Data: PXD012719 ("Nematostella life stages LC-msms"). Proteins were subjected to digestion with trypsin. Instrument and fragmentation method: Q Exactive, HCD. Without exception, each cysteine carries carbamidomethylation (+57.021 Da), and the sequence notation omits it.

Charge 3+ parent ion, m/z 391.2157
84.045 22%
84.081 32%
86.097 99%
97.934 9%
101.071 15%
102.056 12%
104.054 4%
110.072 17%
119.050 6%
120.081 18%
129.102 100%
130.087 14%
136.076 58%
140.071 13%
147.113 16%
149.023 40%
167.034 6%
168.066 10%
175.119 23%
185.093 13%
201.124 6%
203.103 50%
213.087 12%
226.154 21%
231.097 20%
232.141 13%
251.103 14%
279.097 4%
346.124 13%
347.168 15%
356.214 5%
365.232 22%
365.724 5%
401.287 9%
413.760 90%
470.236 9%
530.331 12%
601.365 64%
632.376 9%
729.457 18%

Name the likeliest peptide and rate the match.
TEDPKAELIR
Probability: 99%
Alternatives: none close

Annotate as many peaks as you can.
84.045 imm. E-H2O, 84.081 imm. K-NH3, 86.097 imm. L/I, 102.056 imm. E, 175.119 y1, 203.103 a2, 213.087 b2-H2O, 226.154 int. PK, 231.097 b2, 346.124 b3, 365.232 y6++, 401.287 y3, 413.760 y7++, 530.331 y4, 601.365 y5, 729.457 y6

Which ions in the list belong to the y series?
y1, y3, y4, y5, y6 and y7.

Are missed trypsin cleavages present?
Missed sites: 1, after K5.